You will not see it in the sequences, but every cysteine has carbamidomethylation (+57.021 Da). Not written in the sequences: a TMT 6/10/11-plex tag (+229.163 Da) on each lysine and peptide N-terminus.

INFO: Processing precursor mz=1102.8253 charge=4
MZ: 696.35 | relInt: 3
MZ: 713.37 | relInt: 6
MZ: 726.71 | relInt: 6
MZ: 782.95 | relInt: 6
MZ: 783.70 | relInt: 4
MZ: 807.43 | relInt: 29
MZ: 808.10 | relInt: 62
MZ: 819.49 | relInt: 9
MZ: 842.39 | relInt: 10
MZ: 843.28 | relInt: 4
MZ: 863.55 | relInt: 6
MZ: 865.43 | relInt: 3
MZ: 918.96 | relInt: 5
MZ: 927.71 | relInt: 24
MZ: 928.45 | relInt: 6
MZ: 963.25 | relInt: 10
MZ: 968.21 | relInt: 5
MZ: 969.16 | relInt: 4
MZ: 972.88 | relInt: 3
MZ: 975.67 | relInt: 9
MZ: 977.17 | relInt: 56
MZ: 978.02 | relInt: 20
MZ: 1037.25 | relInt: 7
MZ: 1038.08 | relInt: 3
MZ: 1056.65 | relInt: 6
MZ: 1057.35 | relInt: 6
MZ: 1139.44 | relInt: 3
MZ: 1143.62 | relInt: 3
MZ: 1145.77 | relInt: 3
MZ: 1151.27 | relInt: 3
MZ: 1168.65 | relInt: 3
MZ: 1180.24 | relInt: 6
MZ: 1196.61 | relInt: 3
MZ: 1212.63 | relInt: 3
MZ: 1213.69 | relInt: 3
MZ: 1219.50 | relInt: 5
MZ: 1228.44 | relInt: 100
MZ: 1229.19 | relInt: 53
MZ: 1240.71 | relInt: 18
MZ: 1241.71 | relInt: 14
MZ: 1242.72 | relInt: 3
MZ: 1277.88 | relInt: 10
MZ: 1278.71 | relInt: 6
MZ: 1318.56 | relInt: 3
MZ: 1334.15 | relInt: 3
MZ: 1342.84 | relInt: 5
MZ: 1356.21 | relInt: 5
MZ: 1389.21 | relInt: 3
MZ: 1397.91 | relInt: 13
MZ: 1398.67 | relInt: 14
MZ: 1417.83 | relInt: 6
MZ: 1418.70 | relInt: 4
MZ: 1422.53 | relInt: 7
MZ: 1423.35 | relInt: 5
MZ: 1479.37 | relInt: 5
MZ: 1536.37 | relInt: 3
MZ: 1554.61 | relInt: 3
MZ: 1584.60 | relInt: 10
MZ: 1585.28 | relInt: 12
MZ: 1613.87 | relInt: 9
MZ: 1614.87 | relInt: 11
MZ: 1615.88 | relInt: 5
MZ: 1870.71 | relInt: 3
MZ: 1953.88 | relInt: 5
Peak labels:
1143.62: y_9
1613.87: y_13
807.43: y_13++
1037.25: y_17++
1151.27: y_19++ +VE
1228.44: y_21++ +PG
819.49: y_21+++
1277.88: y_22++ +V
1422.53: y_24++ +CE
1584.60: y_27++ +PNL
975.67: b_7
1240.71: b_9 +QH
782.95: b_12++ +PNL
927.71: b_14++ +CE
977.17: b_15++ +V
1397.91: b_23++
1241.71: b_9 isotope
1614.87: y_13 isotope
Best hit: LLTTSTEQHPNLCEVPGVEEQSDPLFIGGPRPTMAK selected as M+1 (confidence 70%) / LLTTSTEQHPN[+0.9840]LCEVPGVEEQSDPLFIGGPRPTMAK (confidence 10%) / another sequence or form (confidence 20%)
Organism: Homo sapiens; Measured neutral mass: 4407.272 Da (M+1 peak)

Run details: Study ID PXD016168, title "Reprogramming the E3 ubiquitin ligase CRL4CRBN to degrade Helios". Species sampled: Homo sapiens. Recorded for this sample: run type: fraction series; strain: Jurkat; material: cells; health: T-cell acute lymphoblastic leukemia cell line; time: 4 hours; tmt channels: vehicle (DMSO) x3, ALV1 1 µM, ALV2 1 µM; fraction: 3. Protein cleavage by trypsin. Spectra were acquired by CID fragmentation; the instrument was Orbitrap Fusion Lumos. Low-resolution MS/MS; allow 0.5 m/z on fragment masses.